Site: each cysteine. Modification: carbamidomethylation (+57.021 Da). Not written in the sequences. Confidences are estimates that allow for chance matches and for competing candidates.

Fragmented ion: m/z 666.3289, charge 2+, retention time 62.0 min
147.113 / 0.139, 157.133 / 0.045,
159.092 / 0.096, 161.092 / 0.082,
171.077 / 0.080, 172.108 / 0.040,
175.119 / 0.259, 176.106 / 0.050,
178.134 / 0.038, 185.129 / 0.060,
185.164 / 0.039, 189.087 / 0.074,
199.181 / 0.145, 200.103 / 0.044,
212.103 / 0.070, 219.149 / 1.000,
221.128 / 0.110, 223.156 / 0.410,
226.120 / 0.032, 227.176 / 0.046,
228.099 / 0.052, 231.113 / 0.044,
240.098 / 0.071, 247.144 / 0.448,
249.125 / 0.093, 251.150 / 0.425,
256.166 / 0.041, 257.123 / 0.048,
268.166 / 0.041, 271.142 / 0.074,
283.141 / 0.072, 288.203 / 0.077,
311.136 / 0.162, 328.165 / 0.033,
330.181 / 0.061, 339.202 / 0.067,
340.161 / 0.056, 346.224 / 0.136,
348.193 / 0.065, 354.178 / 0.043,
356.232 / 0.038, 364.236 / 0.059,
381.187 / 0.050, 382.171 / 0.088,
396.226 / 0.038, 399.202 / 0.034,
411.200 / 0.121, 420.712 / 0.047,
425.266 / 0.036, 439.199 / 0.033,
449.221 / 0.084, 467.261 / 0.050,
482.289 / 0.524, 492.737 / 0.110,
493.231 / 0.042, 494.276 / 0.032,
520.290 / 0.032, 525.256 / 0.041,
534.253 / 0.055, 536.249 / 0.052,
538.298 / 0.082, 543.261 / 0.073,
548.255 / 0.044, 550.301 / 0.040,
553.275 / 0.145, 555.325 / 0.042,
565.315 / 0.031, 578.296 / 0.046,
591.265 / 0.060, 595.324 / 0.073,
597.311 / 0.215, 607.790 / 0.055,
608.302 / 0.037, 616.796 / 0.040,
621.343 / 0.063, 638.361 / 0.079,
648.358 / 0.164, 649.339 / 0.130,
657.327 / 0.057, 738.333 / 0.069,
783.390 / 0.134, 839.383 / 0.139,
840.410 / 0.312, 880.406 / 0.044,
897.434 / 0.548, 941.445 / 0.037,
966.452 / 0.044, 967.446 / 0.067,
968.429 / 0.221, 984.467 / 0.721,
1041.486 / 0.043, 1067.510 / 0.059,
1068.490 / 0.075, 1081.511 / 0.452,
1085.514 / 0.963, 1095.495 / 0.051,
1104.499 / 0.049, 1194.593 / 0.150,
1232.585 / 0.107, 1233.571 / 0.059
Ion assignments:
175.119 y1+
288.203 y2+
425.266 y3+
482.289 y4+
597.311 y5+
783.390 y6+
840.410 y7+
420.712 y7++
897.434 y8+
449.221 y8++
984.467 y9+
492.737 y9++
1085.514 y10+
543.261 y10++
1232.585 y11+
616.796 y11++
247.144 b2+
348.193 b3+
880.406 y8-NH3+
966.452 y9-H2O+
967.446 y9-NH3+
1067.510 y10-H2O+
1068.490 y10-NH3+
534.253 y10-H2O++
607.790 y11-H2O++
330.181 b3-H2O+
219.149 a2+
657.327 precursor-H2O++
161.092 int TS-CO
171.077 int TS-H2O
189.087 int TS
221.128 int FT-CO
223.156 int HI-CO
231.113 int FT-H2O
249.125 int FT
251.150 int HI
159.092 W immonium
Proposed sequence: VFTSGGWDGHIR 99%
Modified residues: none
Chemical formula: C60H86N18O17
Monoisotopic mass: 1330.6418 Da
Mass error: +1.1 ppm
Bonds covered: 11 of 11
Protein match: Guanine nucleotide-binding protein subunit beta-like protein 1 (101741482, A0A8R1WGK0)
Organism: Bombyx mori
Precursor neutral mass: 1330.643 Da
Residues whose order the peaks leave open: none

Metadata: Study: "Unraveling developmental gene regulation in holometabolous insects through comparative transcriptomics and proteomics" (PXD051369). Sample origin: Bombyx mori. Conditions of this sample: material: whole animal; time: egg, freshly laid (white); stage: egg. The digestion used trypsin. Instrument used: Orbitrap Exploris 480. Fragmentation used: HCD.